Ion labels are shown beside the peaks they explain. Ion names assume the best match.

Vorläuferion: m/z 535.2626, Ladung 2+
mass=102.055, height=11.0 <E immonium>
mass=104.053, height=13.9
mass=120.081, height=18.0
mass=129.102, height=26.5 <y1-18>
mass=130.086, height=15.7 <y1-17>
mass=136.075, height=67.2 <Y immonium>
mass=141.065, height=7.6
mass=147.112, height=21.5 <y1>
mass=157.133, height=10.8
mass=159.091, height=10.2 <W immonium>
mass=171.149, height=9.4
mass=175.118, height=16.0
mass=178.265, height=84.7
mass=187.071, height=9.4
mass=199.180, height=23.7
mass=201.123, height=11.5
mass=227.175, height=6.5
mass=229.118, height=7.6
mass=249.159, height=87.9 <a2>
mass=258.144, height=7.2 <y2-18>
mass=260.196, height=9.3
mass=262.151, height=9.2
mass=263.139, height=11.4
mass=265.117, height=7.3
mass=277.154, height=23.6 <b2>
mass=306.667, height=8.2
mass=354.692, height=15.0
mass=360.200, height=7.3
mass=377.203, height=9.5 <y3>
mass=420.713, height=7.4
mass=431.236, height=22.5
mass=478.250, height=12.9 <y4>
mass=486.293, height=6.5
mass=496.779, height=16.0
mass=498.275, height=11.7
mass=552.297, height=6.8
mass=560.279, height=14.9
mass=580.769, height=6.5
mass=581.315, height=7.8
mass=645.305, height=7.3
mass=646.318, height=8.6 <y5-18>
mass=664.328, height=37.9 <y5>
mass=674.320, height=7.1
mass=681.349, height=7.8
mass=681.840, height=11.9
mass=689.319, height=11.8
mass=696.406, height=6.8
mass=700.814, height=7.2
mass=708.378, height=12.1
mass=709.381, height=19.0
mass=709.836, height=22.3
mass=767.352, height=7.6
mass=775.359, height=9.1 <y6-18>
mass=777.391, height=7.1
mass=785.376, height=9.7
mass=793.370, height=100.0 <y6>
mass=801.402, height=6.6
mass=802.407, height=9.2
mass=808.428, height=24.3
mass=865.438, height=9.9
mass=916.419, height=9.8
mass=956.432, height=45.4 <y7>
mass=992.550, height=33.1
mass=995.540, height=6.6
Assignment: LYEWTTEK, 99%
Theoretical neutral mass: 1068.5128 Da
Mass error: -2.0 ppm
Bond coverage: 6 of 7
Protein: DNA damage-binding protein 1 (DDB1, A0A096MLK1)
Stretches of unproven order: T6-E7

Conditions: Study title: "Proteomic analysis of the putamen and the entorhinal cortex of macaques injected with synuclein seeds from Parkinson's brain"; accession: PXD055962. The sample: organism: Papio (baboon). Proteins were cut into peptides with trypsin. Fragmentation was carried out by HCD, with Orbitrap Fusion Lumos as the instrument.